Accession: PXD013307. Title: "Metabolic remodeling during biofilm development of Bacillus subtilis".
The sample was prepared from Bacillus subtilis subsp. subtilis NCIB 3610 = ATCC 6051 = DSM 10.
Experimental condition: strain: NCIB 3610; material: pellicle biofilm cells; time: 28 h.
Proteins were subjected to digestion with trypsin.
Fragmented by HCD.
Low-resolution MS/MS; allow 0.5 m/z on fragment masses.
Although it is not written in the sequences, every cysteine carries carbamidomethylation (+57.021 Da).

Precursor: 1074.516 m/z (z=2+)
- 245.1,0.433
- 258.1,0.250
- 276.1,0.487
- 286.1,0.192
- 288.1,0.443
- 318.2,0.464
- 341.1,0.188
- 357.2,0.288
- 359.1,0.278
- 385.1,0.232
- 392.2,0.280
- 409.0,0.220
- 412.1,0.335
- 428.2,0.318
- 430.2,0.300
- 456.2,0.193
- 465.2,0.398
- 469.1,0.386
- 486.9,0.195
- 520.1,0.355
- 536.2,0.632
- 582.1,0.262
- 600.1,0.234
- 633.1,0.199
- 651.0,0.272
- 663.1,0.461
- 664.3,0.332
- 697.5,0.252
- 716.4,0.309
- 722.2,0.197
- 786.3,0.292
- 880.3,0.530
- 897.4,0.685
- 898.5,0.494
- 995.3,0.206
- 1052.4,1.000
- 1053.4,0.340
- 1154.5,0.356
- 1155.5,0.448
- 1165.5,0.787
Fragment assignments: 245.1 b2, 392.2 b3, 520.1 b4, 716.4 b6-H2O, 897.4 y7, 898.5 y7 iso1, 1154.5 y10
Possible identities:
- DEFQITIFGAEPHPNYNR (confidence 90%)
Chemical formula: C97H138N26O30; Intensity explained: 20%; Bonds covered: 5 of 17; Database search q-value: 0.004; Taxon: Bacillus subtilis; Residues the ladder does not order: D1-E2, I5-F8, G9-E11, P12-R18